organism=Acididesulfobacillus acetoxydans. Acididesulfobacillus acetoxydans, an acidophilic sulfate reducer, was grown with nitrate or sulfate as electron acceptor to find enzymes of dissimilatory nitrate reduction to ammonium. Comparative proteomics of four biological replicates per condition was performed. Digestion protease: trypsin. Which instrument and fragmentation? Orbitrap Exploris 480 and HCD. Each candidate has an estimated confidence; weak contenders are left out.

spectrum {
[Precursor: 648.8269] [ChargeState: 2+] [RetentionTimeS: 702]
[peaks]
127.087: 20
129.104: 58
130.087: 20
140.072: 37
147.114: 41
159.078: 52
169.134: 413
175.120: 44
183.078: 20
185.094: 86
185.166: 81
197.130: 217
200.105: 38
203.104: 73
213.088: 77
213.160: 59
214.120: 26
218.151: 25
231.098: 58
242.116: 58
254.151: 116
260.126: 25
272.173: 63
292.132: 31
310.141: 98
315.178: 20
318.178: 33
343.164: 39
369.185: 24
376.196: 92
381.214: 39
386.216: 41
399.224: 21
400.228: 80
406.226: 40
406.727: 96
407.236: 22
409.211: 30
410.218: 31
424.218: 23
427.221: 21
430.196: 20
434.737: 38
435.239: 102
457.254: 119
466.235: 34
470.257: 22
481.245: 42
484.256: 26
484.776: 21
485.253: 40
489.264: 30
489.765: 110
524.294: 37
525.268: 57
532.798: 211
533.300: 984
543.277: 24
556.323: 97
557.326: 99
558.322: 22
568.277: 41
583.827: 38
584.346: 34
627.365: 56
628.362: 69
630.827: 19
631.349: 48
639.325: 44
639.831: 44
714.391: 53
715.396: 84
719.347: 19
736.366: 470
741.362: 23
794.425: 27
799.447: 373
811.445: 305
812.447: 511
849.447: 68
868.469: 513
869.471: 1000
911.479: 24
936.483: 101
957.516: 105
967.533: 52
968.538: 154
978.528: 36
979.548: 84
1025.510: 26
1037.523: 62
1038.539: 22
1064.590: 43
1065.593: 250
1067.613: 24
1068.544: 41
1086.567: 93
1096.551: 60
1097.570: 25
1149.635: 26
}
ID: TGTTSLPASYGNK
Match confidence: probable
Mods: none | Formula: C55H89N15O21 | Calculated mass: 1295.6357 Da | Intensity explained: 13% | Cleavages seen: 9 of 12 | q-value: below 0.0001 | Protein match: Penicillin-binding protein 1A (DEACI_2858, A0A8S0Y3L3) | Protein positions: 579-591 | Species: Acididesulfobacillus acetoxydans
Peak annotations:
736.366: y7
936.483: y9
849.447: y8
1037.523: y10
242.116: b3-H2O
129.104: y1-H2O
159.078: b2
639.831: p-H2O++
481.245: y4
147.114: y1
568.277: y5
343.164: b4-H2O
318.178: y3
260.126: b3
543.277: b6-H2O
130.087: y1-NH3
430.196: b5-H2O
719.347: y7-NH3
Likely interfering peptide: ETPVGPSAVANPR [z=2] - y1 175.120, b2 231.098, y2 272.173, y3 386.216, b4 427.221, y4 457.254, y5 556.323, y6 627.365, y7 714.391, y8 811.445, y9 868.469, y10 967.533, y11 1064.590